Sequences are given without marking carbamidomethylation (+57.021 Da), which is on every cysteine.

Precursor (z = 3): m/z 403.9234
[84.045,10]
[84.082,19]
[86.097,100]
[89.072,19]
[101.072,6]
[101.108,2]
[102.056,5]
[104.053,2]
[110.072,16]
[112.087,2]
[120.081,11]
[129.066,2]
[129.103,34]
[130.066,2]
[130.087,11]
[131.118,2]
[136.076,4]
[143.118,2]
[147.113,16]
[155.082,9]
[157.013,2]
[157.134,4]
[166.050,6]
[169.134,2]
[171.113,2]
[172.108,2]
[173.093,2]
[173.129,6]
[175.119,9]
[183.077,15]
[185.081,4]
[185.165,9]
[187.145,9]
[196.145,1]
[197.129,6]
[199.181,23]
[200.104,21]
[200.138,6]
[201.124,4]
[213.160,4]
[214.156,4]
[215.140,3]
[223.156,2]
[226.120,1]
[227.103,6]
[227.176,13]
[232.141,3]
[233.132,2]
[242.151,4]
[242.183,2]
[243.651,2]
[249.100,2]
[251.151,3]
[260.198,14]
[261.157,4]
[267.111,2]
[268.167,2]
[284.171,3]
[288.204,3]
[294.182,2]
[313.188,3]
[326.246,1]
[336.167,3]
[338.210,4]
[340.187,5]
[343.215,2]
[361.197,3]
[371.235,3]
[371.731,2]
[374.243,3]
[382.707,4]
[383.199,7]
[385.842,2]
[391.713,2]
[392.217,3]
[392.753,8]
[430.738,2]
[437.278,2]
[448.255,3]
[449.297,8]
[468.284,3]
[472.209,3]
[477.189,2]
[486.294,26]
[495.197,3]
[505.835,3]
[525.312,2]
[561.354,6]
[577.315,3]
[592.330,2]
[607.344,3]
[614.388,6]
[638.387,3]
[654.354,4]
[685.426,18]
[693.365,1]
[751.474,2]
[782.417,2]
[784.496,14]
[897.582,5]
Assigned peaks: 86.097 imm. L/I | 129.103 y1-H2O | 486.294 y4 | 199.181 int. IL-CO | 200.104 b2 | 84.082 imm. K-NH3 | 685.426 y6 | 147.113 y1 | 183.077 b2-NH3 | 784.496 y7 | 260.198 y2 | 227.176 int. IL | 130.087 y1-NH3 | 84.045 imm. E-H2O | 185.165 int. LV-CO | 392.753 y7++ | 449.297 y8++ | 561.354 y10-NH3++ | 200.138 int. AK | 227.103 int. PE | 101.072 imm. Q | 614.388 y5 | 102.056 imm. E | 340.187 int. PEL | 897.582 y8 | 242.151 int. QI | 214.156 int. QI-CO | 213.160 int. LV | 313.188 b3 | 468.284 y4-H2O | 505.835 y9++ | 343.215 y6++ | 143.118 int. VA-CO | 243.651 y4++ | 101.108 imm. K | 171.113 int. VA | 172.108 a2 | 326.246 int. ILV
Assignment: AQILVAKPELK (99%)
Chemical formula: C56H100N14O15; Calculated monoisotopic mass: 1208.7493 Da; Precursor mass error: -0.7 ppm; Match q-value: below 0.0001; Source protein: Chromobox protein homolog 2 (CBX2, Q14781); Location: 147-157; Taxon: Homo sapiens; Residues whose order the peaks leave open: A1-Q2, P8-E9

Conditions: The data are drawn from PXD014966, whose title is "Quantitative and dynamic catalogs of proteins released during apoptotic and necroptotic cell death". The material is from Homo sapiens. Sample details: time: 7 h; method: label-free. Cleavage enzyme: trypsin. Fragmentation type: HCD.